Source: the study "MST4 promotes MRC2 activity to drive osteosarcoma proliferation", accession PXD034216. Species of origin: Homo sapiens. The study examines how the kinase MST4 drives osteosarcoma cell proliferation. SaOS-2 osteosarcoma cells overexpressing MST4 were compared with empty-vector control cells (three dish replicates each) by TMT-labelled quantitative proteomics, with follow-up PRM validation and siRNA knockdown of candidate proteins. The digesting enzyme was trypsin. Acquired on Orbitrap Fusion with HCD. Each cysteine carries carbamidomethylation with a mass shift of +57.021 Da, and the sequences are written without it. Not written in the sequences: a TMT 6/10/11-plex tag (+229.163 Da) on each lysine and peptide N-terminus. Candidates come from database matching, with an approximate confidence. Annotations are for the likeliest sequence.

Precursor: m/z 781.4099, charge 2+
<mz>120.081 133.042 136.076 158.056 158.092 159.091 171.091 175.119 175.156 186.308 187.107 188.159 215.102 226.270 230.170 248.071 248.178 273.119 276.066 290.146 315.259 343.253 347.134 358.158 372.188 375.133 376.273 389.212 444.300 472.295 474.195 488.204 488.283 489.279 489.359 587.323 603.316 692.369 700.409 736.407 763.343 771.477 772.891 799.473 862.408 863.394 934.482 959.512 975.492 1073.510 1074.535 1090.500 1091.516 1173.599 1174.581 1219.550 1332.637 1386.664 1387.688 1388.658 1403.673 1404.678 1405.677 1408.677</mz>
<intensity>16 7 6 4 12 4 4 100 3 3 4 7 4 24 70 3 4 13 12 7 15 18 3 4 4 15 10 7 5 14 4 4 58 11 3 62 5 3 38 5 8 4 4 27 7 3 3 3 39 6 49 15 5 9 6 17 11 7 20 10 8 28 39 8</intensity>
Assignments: 175.119 = y1+ | 290.146 = y2+ | 389.212 = y3+ | 488.283 = y4+ | 603.316 = y5+ | 763.343 = y6+ | 862.408 = y7+ | 975.492 = y8+ | 1219.550 = y10+ | 343.253 = b1+ | 472.295 = b2+ | 587.323 = b3+ | 700.409 = b4+ | 799.473 = b5+ | 959.512 = b6+ | 1074.535 = b7+ | 1173.599 = b8+ | 1387.688 = b10+ | 158.092 = y1-NH3+ | 273.119 = y2-NH3+ | 372.188 = y3-NH3+ | 1073.510 = y9-NH3+ | 315.259 = a1+ | 444.300 = a2+ | 771.477 = a5+ | 772.891 = parent-NH3++ | 187.107 = internal DV-CO | 215.102 = internal DV | 248.071 = internal CD-CO | 276.066 = internal CD | 358.158 = internal EDL | 375.133 = internal VCD | 133.042 = C(cam) immonium | 230.170 = whole tag
Interpretation: LEDLVCDVVDR (confidence 99%)
Modifications: only the fixed ones | Chemical formula: C63[13C]4H113N16[15N]O23S | Mass error: +2.0 ppm | Bond coverage: 10 of 10 | Protein match: Asparagine--tRNA ligase, cytoplasmic (NARS1, O43776) | Position in protein: 354-364 | Species: Homo sapiens | Measured neutral mass: 1560.805 Da